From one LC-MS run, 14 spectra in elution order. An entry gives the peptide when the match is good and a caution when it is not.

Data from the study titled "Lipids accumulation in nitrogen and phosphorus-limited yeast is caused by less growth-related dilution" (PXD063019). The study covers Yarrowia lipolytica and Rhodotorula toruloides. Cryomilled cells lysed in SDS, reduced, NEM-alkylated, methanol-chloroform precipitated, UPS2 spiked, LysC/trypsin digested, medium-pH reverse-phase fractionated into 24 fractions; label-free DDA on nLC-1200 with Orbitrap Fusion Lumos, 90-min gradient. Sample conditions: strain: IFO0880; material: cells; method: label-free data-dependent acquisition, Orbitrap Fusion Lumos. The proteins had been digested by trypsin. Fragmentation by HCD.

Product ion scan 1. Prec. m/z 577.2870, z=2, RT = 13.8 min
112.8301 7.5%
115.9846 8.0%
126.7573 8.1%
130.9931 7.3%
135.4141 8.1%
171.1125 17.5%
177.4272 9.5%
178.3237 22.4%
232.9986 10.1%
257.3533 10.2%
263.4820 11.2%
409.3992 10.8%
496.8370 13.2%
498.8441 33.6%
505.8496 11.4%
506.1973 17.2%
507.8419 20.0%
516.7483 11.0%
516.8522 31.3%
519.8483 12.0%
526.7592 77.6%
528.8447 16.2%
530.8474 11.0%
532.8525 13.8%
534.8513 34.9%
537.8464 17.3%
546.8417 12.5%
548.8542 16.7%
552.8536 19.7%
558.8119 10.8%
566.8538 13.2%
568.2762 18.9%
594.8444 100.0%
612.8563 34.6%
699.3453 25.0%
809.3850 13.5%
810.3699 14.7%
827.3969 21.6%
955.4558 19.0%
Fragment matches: no assignments
Plausible peptides: not identified

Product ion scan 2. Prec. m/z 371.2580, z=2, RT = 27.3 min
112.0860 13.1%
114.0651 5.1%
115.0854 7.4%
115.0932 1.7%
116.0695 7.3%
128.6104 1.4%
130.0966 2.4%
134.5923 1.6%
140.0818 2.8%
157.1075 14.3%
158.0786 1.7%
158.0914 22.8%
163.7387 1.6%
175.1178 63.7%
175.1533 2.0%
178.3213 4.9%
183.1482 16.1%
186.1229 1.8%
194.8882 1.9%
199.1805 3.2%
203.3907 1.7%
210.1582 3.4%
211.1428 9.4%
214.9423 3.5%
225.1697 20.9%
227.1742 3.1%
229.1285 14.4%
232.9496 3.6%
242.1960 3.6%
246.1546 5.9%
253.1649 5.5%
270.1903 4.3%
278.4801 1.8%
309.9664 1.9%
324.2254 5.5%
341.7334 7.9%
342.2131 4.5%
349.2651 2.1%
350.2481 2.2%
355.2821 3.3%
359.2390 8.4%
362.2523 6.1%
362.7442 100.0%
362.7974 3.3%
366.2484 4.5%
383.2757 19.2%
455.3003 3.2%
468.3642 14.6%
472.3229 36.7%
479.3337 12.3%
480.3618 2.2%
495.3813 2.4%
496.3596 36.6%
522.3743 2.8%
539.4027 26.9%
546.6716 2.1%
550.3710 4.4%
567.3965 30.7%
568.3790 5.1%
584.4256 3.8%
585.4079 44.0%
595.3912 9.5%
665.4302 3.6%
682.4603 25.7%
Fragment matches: no assignments
Plausible peptides: unassigned

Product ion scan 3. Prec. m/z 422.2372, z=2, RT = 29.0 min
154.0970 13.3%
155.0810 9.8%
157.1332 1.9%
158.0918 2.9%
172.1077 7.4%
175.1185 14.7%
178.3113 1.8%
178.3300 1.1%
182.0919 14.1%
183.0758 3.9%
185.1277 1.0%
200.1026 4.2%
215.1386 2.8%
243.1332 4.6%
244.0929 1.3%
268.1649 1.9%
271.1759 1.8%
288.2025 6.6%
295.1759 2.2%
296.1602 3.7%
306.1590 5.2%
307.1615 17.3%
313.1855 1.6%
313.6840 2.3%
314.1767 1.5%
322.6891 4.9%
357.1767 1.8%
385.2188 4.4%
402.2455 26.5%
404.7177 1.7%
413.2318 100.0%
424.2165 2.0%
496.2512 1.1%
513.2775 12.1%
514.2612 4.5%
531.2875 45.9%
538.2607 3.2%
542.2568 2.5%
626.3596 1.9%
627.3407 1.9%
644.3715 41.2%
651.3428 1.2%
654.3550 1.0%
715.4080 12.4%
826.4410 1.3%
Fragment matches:
m/z 157.1332: internal AL-CO
m/z 158.0918: y1-NH3
m/z 172.1077: a2
m/z 175.1185: y1
m/z 182.0919: b2-H2O
m/z 183.0758: b2-NH3
m/z 185.1277: internal AL
m/z 200.1026: b2
m/z 215.1386: internal LE-CO
m/z 243.1332: internal LE
m/z 244.0929: internal EN
m/z 271.1759: y2-NH3
m/z 288.2025: y2
m/z 295.1759: b3-H2O
m/z 296.1602: b3-NH3
m/z 313.1855: b3
m/z 313.6840: y5-H2O++
m/z 314.1767: y5-NH3++
m/z 322.6891: y5++
m/z 357.1767: internal LEN
m/z 385.2188: y3-NH3
m/z 402.2455: y3
m/z 413.2318: p-H2O++
m/z 424.2165: b4-H2O
m/z 513.2775: y4-H2O
m/z 514.2612: y4-NH3
m/z 531.2875: y4
m/z 538.2607: b5-H2O
m/z 626.3596: y5-H2O
m/z 627.3407: y5-NH3
m/z 644.3715: y5
m/z 651.3428: b6-H2O
m/z 715.4080: y6
Plausible peptides:
1) QALENLR - 95%
Precursor mass error: -1.4 ppm
Intensity explained: 86%
Bonds covered: 6 of 6
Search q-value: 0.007

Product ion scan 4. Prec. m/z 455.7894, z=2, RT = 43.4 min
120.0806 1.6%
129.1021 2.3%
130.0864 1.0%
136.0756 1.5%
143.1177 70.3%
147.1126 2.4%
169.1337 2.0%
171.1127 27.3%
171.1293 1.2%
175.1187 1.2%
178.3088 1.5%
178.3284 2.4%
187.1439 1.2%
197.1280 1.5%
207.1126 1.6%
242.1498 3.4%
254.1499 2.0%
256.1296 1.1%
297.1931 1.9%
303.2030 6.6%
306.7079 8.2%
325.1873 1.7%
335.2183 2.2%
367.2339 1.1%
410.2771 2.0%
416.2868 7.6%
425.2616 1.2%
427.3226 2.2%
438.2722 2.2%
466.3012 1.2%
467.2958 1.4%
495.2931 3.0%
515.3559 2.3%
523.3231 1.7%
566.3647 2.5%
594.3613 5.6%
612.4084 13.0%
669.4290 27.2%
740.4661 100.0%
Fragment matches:
m/z 129.1021: y1-H2O
m/z 130.0864: y1-NH3
m/z 143.1177: a2
m/z 147.1126: y1
m/z 169.1337: internal VP-CO
m/z 171.1127: b2
m/z 197.1280: internal VP
m/z 242.1498: internal GAL
m/z 254.1499: internal VPG
m/z 303.2030: y3
m/z 325.1873: internal VPGA
m/z 367.2339: b4
m/z 416.2868: y4
m/z 438.2722: internal PGALV
m/z 467.2958: a6
m/z 495.2931: b6
m/z 740.4661: y8
Plausible peptides:
1) AVVPGALVGK - 65%

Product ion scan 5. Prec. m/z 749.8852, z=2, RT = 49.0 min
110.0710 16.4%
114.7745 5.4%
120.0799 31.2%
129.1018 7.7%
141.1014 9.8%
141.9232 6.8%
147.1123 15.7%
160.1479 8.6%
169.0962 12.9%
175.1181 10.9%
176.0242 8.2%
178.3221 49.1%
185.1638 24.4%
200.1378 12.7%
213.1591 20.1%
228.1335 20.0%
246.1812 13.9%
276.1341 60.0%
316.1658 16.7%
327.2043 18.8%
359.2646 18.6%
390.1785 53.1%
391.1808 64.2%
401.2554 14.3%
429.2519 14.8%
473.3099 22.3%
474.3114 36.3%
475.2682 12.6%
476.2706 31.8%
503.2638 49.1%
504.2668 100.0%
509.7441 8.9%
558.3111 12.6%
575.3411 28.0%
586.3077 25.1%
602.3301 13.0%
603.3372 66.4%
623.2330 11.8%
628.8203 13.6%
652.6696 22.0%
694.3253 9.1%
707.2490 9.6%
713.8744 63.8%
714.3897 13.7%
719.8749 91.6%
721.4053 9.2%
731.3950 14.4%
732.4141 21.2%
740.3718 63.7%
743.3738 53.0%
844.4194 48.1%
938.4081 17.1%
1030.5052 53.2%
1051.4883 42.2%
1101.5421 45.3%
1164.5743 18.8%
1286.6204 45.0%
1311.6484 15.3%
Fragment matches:
m/z 175.1181: y1
m/z 185.1638: a2
m/z 213.1591: b2
m/z 743.3738: y6
m/z 844.4194: y7
m/z 1030.5052: y8
m/z 1101.5421: y9
m/z 1286.6204: y11
Plausible peptides:
1) LVGQAWTPNEEVR - 95%
Precursor mass error: -1.2 ppm
Intensity explained: 18%
Bonds covered: 6 of 12
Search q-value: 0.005

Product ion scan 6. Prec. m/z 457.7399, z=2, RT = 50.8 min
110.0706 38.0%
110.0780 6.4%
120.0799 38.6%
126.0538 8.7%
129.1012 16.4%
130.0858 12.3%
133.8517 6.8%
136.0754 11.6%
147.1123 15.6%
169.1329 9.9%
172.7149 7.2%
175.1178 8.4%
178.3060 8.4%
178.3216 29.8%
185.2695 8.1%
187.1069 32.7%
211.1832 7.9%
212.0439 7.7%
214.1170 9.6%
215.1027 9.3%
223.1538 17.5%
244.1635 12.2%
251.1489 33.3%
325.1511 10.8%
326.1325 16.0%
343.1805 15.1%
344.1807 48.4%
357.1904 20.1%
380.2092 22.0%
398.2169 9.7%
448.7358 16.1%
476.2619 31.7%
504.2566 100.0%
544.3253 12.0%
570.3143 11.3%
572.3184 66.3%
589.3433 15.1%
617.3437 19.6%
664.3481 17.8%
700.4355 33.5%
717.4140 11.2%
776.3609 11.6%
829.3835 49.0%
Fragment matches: no assignments
Plausible peptides: no peptide assigned

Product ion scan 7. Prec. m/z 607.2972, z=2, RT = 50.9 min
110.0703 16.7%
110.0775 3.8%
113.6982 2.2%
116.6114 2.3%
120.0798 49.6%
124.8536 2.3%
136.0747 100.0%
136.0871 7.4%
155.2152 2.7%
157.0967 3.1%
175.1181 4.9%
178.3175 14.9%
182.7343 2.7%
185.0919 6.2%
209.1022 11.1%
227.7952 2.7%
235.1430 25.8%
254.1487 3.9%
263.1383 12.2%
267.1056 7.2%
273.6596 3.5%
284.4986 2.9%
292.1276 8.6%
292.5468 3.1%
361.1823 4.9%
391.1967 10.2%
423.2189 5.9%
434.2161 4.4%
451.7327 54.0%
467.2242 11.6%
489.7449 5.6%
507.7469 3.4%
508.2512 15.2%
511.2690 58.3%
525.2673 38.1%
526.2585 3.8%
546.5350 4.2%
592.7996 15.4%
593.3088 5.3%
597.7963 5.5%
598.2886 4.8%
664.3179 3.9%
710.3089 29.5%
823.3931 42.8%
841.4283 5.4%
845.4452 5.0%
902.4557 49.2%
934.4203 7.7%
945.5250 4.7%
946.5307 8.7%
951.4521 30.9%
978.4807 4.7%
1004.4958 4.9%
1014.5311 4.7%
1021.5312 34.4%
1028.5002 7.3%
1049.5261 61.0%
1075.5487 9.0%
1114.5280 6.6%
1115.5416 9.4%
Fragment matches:
m/z 120.0798: F immonium
m/z 136.0747: Y immonium
m/z 175.1181: y1
m/z 235.1430: a2
m/z 263.1383: b2
m/z 292.1276: internal YQ
m/z 361.1823: y3
m/z 391.1967: b3
m/z 467.2242: y8-H2O++
m/z 508.2512: y4
m/z 598.2886: p-H2O++
m/z 710.3089: y6
m/z 823.3931: y7
m/z 934.4203: y8-NH3
m/z 951.4521: y8
Plausible peptides:
1) VYQLSDFGER - 90%
Precursor mass error: +1.9 ppm
Intensity explained: 41%
Bonds covered: 6 of 9
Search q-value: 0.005

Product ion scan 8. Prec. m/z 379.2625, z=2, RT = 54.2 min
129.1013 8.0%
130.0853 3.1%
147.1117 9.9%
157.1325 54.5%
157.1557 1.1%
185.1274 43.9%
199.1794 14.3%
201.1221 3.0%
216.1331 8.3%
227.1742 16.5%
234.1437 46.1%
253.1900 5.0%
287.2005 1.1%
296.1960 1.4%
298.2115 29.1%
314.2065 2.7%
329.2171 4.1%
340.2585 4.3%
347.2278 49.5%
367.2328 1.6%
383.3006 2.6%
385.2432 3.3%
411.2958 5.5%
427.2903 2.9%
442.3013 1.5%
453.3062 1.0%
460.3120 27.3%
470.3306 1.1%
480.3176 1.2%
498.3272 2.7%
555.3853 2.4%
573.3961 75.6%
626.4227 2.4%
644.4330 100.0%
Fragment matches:
m/z 129.1013: y1-H2O
m/z 130.0853: y1-NH3
m/z 147.1117: y1
m/z 157.1325: a2
m/z 185.1274: b2
m/z 199.1794: internal LI-CO
m/z 201.1221: internal LS
m/z 216.1331: y2-H2O
m/z 227.1742: internal LI
m/z 234.1437: y2
m/z 287.2005: y5++
m/z 298.2115: b3
m/z 314.2065: y6-NH3++
m/z 329.2171: y3-H2O
m/z 340.2585: internal LIL
m/z 347.2278: y3
m/z 383.3006: a4
m/z 411.2958: b4
m/z 427.2903: internal LILS
m/z 442.3013: y4-H2O
m/z 460.3120: y4
m/z 555.3853: y5-H2O
m/z 573.3961: y5
m/z 626.4227: y6-H2O
m/z 644.4330: y6
Plausible peptides:
1) IALILSK - 90%
Precursor mass error: -0.6 ppm
Intensity explained: 97%
Bonds covered: 6 of 6
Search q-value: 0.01

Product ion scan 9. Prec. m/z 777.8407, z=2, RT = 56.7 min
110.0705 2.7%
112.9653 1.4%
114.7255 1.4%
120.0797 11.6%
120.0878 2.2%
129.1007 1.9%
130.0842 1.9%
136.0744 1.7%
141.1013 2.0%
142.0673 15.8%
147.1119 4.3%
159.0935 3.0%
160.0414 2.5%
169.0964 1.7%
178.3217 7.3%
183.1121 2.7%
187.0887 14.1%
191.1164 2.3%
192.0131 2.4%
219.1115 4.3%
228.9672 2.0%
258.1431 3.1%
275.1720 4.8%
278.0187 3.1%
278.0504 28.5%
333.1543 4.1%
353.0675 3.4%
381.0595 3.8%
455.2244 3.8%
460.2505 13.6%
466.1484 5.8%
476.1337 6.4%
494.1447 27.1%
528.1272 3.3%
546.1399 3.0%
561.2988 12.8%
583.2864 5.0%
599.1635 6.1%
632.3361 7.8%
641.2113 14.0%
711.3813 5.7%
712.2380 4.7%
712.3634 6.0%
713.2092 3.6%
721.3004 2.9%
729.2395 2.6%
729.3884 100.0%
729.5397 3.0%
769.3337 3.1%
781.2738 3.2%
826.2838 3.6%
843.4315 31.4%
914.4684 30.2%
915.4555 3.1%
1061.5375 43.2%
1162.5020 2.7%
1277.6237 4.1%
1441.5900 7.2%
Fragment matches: no assignments
Plausible peptides: unknown

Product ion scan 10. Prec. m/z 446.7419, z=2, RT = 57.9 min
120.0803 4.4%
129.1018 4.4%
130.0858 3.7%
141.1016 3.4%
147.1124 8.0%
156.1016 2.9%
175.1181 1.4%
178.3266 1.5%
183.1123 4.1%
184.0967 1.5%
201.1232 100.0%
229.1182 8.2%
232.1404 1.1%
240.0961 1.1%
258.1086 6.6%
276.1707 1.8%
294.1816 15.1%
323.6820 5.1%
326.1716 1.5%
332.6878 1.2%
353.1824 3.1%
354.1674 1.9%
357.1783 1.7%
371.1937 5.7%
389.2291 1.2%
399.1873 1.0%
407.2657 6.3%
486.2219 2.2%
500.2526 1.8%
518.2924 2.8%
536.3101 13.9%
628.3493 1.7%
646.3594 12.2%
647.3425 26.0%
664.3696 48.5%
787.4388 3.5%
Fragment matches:
m/z 120.0803: F immonium
m/z 129.1018: y1-H2O
m/z 130.0858: y1-NH3
m/z 147.1124: y1
m/z 201.1232: a2
m/z 229.1182: b2
m/z 240.0961: internal QE-H2O
m/z 258.1086: internal QE
m/z 276.1707: y2-H2O
m/z 294.1816: y2
m/z 323.6820: y5-H2O++
m/z 332.6878: y5++
m/z 353.1824: internal IQE-H2O
m/z 357.1783: b3
m/z 371.1937: internal IQE
m/z 389.2291: y6++
m/z 407.2657: y3
m/z 486.2219: b4
m/z 518.2924: y4-H2O
m/z 536.3101: y4
m/z 646.3594: y5-H2O
m/z 647.3425: y5-NH3
m/z 664.3696: y5
Plausible peptides:
1) DIQEIFK - 95%
Precursor mass error: -1.0 ppm
Intensity explained: 91%
Bonds covered: 6 of 6
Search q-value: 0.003

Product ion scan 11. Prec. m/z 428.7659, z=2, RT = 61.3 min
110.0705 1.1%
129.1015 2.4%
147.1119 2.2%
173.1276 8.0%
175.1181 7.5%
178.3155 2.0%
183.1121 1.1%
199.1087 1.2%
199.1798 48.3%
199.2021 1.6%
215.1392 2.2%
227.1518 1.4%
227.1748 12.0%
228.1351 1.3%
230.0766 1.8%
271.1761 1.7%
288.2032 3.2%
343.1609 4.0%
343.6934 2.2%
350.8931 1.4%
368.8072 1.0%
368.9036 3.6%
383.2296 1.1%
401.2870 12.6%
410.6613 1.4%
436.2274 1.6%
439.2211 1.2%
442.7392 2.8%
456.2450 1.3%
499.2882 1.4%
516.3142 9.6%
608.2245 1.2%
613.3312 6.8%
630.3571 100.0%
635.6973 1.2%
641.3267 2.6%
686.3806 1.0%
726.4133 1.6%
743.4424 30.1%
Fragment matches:
m/z 175.1181: y1
m/z 199.1798: a2
m/z 227.1748: b2
m/z 228.1351: internal LN
m/z 230.0766: internal ND
m/z 271.1761: y2-NH3
m/z 288.2032: y2
m/z 343.1609: internal LND
m/z 401.2870: y3
m/z 439.2211: b4-NH3
m/z 456.2450: b4
m/z 499.2882: y4-NH3
m/z 516.3142: y4
m/z 613.3312: y5-NH3
m/z 630.3571: y5
m/z 726.4133: y6-NH3
m/z 743.4424: y6
Plausible peptides:
1) LLNDLLR - 95%
Precursor mass error: -0.6 ppm
Intensity explained: 85%
Bonds covered: 6 of 6
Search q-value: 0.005

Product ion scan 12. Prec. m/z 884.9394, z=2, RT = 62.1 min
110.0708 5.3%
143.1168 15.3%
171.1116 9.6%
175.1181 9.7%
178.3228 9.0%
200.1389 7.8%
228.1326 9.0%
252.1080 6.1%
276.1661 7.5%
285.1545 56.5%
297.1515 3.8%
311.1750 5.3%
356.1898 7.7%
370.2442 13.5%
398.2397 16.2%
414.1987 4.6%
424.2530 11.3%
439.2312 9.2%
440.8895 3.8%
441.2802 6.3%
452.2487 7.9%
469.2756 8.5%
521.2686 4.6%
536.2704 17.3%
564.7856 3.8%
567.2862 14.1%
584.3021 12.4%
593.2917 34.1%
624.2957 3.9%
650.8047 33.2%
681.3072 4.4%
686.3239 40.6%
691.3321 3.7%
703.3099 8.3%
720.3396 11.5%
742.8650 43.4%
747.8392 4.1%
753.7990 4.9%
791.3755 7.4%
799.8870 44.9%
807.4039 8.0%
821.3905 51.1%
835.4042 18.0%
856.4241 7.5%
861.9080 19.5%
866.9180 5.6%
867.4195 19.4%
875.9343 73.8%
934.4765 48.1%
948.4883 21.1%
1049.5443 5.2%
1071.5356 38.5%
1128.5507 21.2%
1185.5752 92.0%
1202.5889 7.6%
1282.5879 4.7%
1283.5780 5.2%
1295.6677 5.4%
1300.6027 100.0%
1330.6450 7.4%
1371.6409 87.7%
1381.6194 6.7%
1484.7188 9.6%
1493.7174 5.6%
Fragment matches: no assignments
Plausible peptides: no confident match

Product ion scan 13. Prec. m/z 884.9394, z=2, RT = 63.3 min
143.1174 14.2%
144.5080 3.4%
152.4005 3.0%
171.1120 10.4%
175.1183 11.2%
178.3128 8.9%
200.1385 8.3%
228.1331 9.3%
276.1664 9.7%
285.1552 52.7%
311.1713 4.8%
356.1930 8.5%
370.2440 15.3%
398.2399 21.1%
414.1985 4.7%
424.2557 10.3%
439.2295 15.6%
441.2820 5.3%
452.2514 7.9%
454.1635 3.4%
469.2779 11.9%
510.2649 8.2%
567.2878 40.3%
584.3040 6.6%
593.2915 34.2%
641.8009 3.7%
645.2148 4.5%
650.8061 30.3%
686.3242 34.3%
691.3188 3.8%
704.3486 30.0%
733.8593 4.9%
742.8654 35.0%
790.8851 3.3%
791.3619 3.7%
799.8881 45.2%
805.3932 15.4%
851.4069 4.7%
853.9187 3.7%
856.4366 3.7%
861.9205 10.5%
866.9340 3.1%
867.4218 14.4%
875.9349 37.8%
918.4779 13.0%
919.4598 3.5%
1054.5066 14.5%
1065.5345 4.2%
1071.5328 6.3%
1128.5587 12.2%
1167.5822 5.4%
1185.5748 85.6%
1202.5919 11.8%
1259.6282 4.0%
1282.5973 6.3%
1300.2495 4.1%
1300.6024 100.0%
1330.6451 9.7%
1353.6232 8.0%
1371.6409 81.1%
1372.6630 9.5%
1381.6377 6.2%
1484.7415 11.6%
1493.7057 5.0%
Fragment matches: no assignments
Plausible peptides: unknown

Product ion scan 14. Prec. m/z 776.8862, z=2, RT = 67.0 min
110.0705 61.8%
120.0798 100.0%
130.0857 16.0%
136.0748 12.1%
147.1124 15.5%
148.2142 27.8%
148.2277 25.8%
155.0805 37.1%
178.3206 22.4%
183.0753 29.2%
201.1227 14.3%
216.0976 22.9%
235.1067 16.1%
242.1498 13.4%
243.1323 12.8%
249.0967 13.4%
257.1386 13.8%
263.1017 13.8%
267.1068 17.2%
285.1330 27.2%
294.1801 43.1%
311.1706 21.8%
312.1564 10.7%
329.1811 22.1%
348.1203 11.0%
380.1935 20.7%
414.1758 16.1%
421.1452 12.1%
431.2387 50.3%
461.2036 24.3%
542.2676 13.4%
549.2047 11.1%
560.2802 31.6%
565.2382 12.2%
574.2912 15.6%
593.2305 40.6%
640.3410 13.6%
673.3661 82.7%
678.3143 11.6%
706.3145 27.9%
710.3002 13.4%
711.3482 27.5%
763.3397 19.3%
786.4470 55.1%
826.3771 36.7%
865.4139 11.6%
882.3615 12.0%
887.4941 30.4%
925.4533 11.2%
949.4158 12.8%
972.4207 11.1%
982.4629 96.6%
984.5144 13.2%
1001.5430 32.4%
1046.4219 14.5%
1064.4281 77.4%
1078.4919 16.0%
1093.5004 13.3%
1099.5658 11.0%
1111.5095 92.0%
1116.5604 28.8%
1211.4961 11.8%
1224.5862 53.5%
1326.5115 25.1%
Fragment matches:
m/z 136.0748: Y immonium
m/z 201.1227: b2
m/z 311.1706: b3-H2O
m/z 312.1564: b3-NH3
m/z 329.1811: b3
m/z 711.3482: y5
m/z 826.3771: y6
m/z 925.4533: y7
m/z 982.4629: y8
m/z 1093.5004: y9-H2O
m/z 1111.5095: y9
m/z 1224.5862: y10
Plausible peptides:
1) LSQLEGVDLEMYR - 99%
Precursor mass error: -1.6 ppm
Intensity explained: 24%
Bonds covered: 7 of 12
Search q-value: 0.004